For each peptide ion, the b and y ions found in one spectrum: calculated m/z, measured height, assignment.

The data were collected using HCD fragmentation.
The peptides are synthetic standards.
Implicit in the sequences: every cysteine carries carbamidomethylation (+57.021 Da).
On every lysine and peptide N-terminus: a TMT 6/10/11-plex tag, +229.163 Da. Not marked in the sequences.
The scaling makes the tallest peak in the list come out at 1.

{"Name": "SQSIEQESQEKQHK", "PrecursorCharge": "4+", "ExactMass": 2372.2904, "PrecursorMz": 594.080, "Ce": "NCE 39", "mz": [257.171,317.202,333.555,376.276,376.569,445.261,448.266,499.829,513.335,532.293,533.967,564.351,576.981,628.380,641.393,645.377,671.896,736.417,774.419,800.446,864.968,866.960,902.478,930.989,1031.521], "height": [0.08,0.08,0.04,0.37,0.03,0.30,0.11,0.24,0.26,1.00,0.03,0.30,0.03,0.22,0.08,0.54,0.59,0.35,0.39,0.21,0.15,0.02,0.09,0.02,0.04], "assignment": ["y2²⁺","b1","y4³⁺","y1","y5³⁺","b2","y7³⁺","y4²⁺","y2","b3","y9³⁺","y5²⁺","y10³⁺","y6²⁺","y3","b4","y7²⁺","y8²⁺","b5","y9²⁺","y10²⁺","b11²⁺","b6","b12²⁺","b7"]}

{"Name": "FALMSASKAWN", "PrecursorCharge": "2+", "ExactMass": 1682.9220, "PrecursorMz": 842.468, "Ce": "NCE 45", "mz": [377.239,448.276,561.360,647.883,692.400,747.435,779.432,834.467,850.469,937.501,992.536], "height": [0.90,1.00,0.65,0.06,0.27,0.03,0.23,0.03,0.08,0.06,0.03], "assignment": ["b1","b2","b3","b8²⁺","b4","y4","b5","y5","b6","b7","y7"]}

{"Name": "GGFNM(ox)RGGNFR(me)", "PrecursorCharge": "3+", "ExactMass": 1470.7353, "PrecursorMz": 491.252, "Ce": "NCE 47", "mz": [189.135,287.192,336.203,344.213,360.699,450.246,491.282,507.267,564.289,605.324], "height": [1.00,0.23,0.16,0.94,0.15,0.10,0.77,0.25,1.00,0.58], "assignment": ["y1","b1","y2","b2","y6²⁺","y3","b3","y4","y5","b4"]}

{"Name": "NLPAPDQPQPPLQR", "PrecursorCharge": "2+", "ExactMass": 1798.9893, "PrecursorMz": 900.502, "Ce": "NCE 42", "mz": [175.119,303.178,344.213,457.297,513.314,554.350,610.367,625.387,738.426,835.478,837.467,963.537,965.525,1175.617,1246.654,1343.707], "height": [0.11,0.03,1.00,0.28,0.03,0.04,0.17,0.10,0.01,0.08,0.04,0.13,0.03,0.03,0.01,0.05], "assignment": ["y1","y2","b1","b2","y4","b3","y5","b4","y6","y7","b6","y8","b7","y10","y11","y12"]}

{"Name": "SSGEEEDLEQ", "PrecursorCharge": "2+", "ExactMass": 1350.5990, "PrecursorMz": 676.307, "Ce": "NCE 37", "mz": [147.076,276.119,317.202,404.234,461.256,590.298,719.341,848.383,963.410,1076.495,1205.537], "height": [0.51,0.04,0.08,0.07,0.07,0.29,0.23,0.13,1.00,0.15,0.10], "assignment": ["y1","y2","b1","b2","b3","b4","b5","b6","b7","b8","b9"]}

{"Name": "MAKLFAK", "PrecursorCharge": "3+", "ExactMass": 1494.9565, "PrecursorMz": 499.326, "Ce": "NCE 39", "mz": [361.211,376.276,395.257,432.248,447.313,451.799,525.333,532.865,560.851,568.384,594.381,707.465,789.506,1049.658], "height": [0.69,0.98,0.73,0.44,0.85,0.64,0.76,0.39,0.37,1.00,0.88,0.48,0.04,0.05], "assignment": ["b1","y1","b3²⁺","b2","y2","b4²⁺","b5²⁺","y5²⁺","b6²⁺","y6²⁺","y3","y4","b3","b5"]}

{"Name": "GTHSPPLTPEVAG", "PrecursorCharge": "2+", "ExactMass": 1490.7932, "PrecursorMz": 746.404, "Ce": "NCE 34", "mz": [147.076,246.145,388.239,403.722,460.264,472.240,510.787,525.298,559.314,573.288,612.330,623.835,673.369,708.888,709.383,880.477,919.520,1020.568], "height": [0.03,0.08,0.06,0.05,0.24,0.31,0.27,0.33,0.06,0.04,1.00,0.53,0.13,0.04,0.12,0.07,0.19,0.26], "assignment": ["y2","y3","b2","b6²⁺","b7²⁺","y5","b8²⁺","b3","b9²⁺","y6","b4","b10²⁺","b11²⁺","b12²⁺","b5","y9","b7","b8"]}